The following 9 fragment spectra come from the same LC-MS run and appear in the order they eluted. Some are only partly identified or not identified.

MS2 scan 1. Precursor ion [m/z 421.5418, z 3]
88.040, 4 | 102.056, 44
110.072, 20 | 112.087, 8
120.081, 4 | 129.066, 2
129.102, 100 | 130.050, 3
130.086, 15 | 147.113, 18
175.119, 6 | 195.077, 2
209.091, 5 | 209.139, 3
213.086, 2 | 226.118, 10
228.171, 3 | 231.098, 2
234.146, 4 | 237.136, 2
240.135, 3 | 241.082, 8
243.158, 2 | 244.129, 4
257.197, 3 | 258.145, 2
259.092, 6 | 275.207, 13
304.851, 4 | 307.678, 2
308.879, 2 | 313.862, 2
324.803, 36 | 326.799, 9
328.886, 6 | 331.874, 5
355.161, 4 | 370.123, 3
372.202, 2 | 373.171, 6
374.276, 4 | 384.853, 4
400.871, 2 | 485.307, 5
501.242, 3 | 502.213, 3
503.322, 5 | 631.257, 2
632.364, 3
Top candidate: DKEEEEEVKK
Confidence: 0.99
Alternative assignments: none in contention
Chemical formula: C52H87N13O23
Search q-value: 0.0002
What each peak is: {"88.040": "a1", "102.056": "imm E", "129.102": "y1-18", "130.086": "y1-17", "147.113": "y1", "226.118": "b2-18", "243.158": "y4-18^2+", "244.129": "b2", "257.197": "y2-18", "275.207": "y2", "307.678": "y5-18^2+", "355.161": "b3-18", "372.202": "y6-18^2+", "373.171": "b3", "374.276": "y3", "485.307": "y4-18", "501.242": "y8-18^2+", "502.213": "b4", "503.322": "y4", "631.257": "b5", "632.364": "y5"}

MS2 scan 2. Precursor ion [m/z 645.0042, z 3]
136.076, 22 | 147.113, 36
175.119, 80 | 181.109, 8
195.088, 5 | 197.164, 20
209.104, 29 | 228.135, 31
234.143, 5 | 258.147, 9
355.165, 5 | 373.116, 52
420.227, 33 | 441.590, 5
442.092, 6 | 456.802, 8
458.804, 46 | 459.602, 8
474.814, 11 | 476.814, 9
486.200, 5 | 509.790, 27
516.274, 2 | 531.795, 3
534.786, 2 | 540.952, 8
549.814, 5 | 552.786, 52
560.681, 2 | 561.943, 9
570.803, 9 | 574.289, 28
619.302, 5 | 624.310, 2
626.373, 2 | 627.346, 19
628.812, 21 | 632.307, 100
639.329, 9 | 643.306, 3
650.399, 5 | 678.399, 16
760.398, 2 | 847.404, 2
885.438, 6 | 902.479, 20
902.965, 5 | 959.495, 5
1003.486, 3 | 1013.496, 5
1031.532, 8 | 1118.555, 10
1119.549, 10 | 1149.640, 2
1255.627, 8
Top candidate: KIELGHHSEAAKPDC(+57.02)IK
Confidence: 0.99
Alternative assignments: none in contention
Chemical formula: C83H137N25O26S
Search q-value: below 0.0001
What each peak is: {"147.113": "y1", "234.143": "b4-17^2+", "373.116": "PDC(+57.02) internal", "420.227": "y3", "486.200": "PDC(+57.02)I internal", "516.274": "b9^2+", "619.302": "y11-18^2+", "632.307": "y5", "639.329": "prec-17^3+", "650.399": "a6", "678.399": "b6", "760.398": "y6", "885.438": "y8-17", "902.479": "b8", "902.965": "y16^2+", "1013.496": "y9-18", "1031.532": "b9", "1118.555": "y10", "1119.549": "y10 isotope", "1255.627": "y11"}

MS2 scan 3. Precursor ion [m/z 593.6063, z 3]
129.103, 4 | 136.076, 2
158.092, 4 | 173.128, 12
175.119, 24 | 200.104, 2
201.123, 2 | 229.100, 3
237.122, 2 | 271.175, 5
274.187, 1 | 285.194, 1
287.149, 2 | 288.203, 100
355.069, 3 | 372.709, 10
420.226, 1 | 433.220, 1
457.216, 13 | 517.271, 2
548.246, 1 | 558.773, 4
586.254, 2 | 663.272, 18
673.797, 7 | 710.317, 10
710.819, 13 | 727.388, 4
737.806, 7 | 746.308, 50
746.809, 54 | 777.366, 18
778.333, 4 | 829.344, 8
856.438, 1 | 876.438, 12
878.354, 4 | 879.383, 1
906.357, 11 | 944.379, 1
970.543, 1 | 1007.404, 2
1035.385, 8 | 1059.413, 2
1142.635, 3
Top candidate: (+42.01)-SFRDDNEEARNDLR
Confidence: 0.99
Alternative assignments: none in contention
Chemical formula: C71H111N25O29
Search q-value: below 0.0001
What each peak is: {"158.092": "y1-17", "175.119": "y1", "271.175": "y2-17", "288.203": "y2", "372.709": "y6^2+", "433.220": "b3", "457.216": "ARND internal", "517.271": "y4", "548.246": "b4", "558.773": "y9^2+", "663.272": "b5", "673.797": "y11^2+", "727.388": "y6-17", "746.308": "b12^2+", "746.809": "b12^2+ isotope", "906.357": "b7"}

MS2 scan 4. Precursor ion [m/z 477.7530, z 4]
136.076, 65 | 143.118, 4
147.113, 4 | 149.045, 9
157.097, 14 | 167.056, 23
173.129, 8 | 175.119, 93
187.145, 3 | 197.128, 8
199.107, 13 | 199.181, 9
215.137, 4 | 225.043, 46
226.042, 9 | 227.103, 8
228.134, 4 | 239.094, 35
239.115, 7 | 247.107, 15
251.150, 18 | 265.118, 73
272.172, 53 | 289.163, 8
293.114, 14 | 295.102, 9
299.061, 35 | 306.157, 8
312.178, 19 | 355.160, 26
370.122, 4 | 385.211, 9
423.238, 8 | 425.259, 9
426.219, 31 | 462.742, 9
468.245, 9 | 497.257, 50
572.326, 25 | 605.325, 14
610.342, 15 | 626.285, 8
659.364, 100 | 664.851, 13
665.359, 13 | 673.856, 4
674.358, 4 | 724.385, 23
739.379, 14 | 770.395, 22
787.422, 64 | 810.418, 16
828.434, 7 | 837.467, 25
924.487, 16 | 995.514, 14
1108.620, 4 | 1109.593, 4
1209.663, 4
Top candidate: GVEYLHTLAHQSFIHR
Confidence: 0.99
Alternative assignments: none in contention
Chemical formula: C87H130N26O23
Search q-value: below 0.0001
What each peak is: {"136.076": "imm Y", "157.097": "b2", "175.119": "y1", "187.145": "TL-28 internal", "197.128": "TL-18 internal", "215.137": "TL internal", "239.115": "HT internal", "251.150": "LH internal", "265.118": "EY-28 internal", "293.114": "EY internal", "312.178": "y2", "385.211": "y6-18^2+", "423.238": "HTLA internal", "425.259": "y3", "462.742": "y7^2+", "572.326": "y4", "605.325": "y10^2+", "659.364": "y5", "664.851": "y11-18^2+", "665.359": "y11-18^2+ isotope", "673.856": "y11^2+", "674.358": "y11^2+ isotope", "770.395": "y6-17", "787.422": "y6", "924.487": "y7", "995.514": "y8", "1108.620": "y9", "1209.663": "y10"}

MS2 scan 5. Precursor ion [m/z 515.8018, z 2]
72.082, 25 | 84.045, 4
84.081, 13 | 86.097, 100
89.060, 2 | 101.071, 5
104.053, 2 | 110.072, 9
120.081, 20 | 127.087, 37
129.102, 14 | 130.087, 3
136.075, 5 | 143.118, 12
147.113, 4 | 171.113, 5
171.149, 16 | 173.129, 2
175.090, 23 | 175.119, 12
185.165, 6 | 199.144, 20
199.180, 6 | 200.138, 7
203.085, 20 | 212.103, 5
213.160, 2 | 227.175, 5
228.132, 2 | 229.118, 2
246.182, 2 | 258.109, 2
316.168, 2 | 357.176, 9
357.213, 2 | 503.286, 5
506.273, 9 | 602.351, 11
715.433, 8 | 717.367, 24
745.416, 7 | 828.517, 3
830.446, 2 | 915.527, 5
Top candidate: AMLLVEQVK
Confidence: 0.99
Alternative assignments: none in contention
Chemical formula: C46H83N11O13S
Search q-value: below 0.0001
What each peak is: {"72.082": "imm V", "84.045": "imm E-18", "84.081": "imm K-17", "86.097": "imm L/I", "101.071": "imm Q", "104.053": "imm M", "129.102": "y1-18", "130.087": "y1-17", "147.113": "y1", "175.090": "a2", "185.165": "LV-28 internal", "199.180": "LL-28 internal", "200.138": "QV-28 internal", "203.085": "b2", "213.160": "LV internal", "227.175": "LL internal", "228.132": "QV internal", "229.118": "VE internal", "246.182": "y2", "258.109": "EQ internal", "316.168": "b3", "357.176": "VEQ internal", "357.213": "y3-17", "503.286": "y4", "602.351": "y5", "715.433": "y6", "828.517": "y7"}

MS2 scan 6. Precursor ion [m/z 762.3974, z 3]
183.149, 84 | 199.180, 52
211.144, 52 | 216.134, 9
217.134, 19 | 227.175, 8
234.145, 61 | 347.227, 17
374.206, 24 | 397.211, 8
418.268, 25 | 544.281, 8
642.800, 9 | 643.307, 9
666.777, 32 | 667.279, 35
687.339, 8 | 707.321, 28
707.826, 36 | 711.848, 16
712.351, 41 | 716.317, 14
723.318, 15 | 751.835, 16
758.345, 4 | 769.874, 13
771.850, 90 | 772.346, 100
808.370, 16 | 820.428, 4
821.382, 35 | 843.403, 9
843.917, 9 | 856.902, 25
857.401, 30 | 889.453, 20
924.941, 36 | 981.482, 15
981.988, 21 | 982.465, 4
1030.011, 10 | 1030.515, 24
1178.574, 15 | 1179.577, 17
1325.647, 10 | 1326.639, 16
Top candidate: LLPLYFPRDEHEEEVAISK
Confidence: 0.99
Alternative assignments: none in contention
Chemical formula: C105H161N25O32
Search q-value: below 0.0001
What each peak is: {"199.180": "a2", "216.134": "y2-18", "227.175": "b2", "234.145": "y2", "347.227": "y3", "374.206": "PLY internal", "418.268": "y4", "712.351": "y12-18^2+", "769.874": "y13^2+", "843.403": "y14^2+", "924.941": "y15^2+", "981.482": "y16^2+", "981.988": "y16^2+ isotope", "1030.011": "y17^2+"}
Probable co-eluting peptide: VPFDDKYLFSYK (2+), giving y3 397.211, y6 820.428, y9 1178.574, y10 1325.647

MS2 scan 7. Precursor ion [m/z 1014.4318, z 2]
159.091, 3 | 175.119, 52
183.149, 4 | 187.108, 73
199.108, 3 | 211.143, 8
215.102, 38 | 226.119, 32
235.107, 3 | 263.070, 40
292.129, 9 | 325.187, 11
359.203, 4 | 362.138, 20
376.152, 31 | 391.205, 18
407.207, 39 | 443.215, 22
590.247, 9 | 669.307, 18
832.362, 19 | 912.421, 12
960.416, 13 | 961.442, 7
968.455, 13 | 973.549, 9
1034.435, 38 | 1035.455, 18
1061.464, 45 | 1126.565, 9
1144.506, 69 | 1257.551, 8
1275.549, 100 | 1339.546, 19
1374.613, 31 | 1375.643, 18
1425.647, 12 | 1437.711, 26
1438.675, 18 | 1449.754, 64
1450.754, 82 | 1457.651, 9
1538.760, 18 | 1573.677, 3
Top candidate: DVLDM(+15.99)VM(+15.99)MTQYFDTMR
Confidence: 0.70
Alternative assignments: DVLDM(+15.99)VMM(+15.99)TQYFDTMR (0.30)
What each peak is for the leading candidate: {"175.119": "y1", "187.108": "a2", "215.102": "b2", "362.138": "DM(+15.99)V internal", "376.152": "LDM(+15.99) internal", "407.207": "y3", "443.215": "b4", "590.247": "b5", "669.307": "y5", "832.362": "y6", "960.416": "y7", "1061.464": "y8", "1275.549": "y10-64", "1339.546": "y10", "1374.613": "y11-64"}

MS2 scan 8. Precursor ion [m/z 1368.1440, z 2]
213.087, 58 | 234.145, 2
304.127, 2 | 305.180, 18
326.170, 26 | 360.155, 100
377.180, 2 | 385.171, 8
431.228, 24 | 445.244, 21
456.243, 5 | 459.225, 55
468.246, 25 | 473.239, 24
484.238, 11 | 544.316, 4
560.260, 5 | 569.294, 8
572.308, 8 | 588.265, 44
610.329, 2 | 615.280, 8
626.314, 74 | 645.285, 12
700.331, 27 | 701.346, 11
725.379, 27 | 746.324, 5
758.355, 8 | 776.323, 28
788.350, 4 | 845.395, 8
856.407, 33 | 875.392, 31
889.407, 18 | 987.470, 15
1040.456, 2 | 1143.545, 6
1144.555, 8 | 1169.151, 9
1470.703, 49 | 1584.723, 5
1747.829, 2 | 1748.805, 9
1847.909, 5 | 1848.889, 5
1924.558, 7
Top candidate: IPDFVEGMVYNPTEGVMMVGTYASK
Confidence: 0.99
Alternative assignments: none in contention
Chemical formula: C122H187N27O38S3
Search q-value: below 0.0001
What each peak is: {"213.087": "PD internal", "234.145": "y2", "305.180": "y3", "326.170": "b3", "360.155": "PDF internal", "377.180": "VYN internal", "385.171": "PTEG internal", "445.244": "a4", "459.225": "PDFV internal", "468.246": "y4", "473.239": "b4", "484.238": "PTEGV internal", "569.294": "y5", "572.308": "b5", "588.265": "PDFVE internal", "615.280": "PTEGVM internal", "626.314": "y6", "645.285": "PDFVEG internal", "701.346": "b6", "725.379": "y7", "856.407": "y8", "889.407": "b8", "987.470": "y9", "1143.545": "y11", "1144.555": "y11 isotope", "1470.703": "y14", "1584.723": "y15", "1747.829": "y16", "1748.805": "b16"}

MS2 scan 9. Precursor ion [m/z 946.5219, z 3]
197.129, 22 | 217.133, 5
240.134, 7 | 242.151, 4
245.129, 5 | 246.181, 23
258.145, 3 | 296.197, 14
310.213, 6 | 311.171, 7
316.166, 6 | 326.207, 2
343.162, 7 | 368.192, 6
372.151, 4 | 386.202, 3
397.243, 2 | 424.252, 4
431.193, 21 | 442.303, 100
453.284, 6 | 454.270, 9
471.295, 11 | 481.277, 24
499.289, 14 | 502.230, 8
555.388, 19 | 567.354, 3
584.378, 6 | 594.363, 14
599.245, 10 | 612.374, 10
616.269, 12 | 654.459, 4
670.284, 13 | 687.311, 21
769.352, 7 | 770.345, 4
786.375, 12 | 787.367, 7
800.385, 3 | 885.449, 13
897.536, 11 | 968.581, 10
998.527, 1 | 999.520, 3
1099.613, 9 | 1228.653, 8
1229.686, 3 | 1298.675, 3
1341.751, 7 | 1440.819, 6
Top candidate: GSLAGLLPFADANAVVLEMANEVLPVVK
Confidence: 0.99
Alternative assignments: none in contention
Chemical formula: C129H213N31O38S
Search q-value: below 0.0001
What each peak is: {"197.129": "PV internal", "217.133": "PF-28 internal", "240.134": "b3-18", "242.151": "LAG internal", "245.129": "PF internal", "246.181": "y2", "258.145": "b3", "296.197": "PVV internal", "310.213": "VLP internal", "311.171": "b4-18", "316.166": "PFA internal", "343.162": "NEV internal", "368.192": "b5-18", "372.151": "ADAN internal", "386.202": "b5", "431.193": "PFAD internal", "442.303": "y4", "471.295": "a6", "481.277": "b6-18", "499.289": "b6", "502.230": "PFADA internal", "555.388": "y5", "584.378": "a7", "594.363": "b7-18", "612.374": "b7", "654.459": "y6", "897.536": "y8", "968.581": "y9", "1099.613": "y10", "1228.653": "y11", "1298.675": "b14", "1341.751": "y12", "1440.819": "y13"}

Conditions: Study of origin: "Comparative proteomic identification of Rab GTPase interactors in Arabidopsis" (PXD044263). The origin of the sample is Arabidopsis thaliana. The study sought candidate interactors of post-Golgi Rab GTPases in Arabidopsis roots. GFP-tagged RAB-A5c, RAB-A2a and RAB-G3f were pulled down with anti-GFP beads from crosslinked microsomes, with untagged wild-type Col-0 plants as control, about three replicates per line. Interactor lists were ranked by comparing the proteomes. Experimental condition: strain: Col-0; material: roots; treatment: naphthyl acetic acid; dose: 5 µM; time: 3 days after treatment (17 days growth); medium: 0.3x Murashige and Skoog, 1% sucrose, liquid; extract: anti-GFP co-immunoprecipitation of crosslinked microsomes. Enzymatic digestion was performed using trypsin. Spectra from Q Exactive.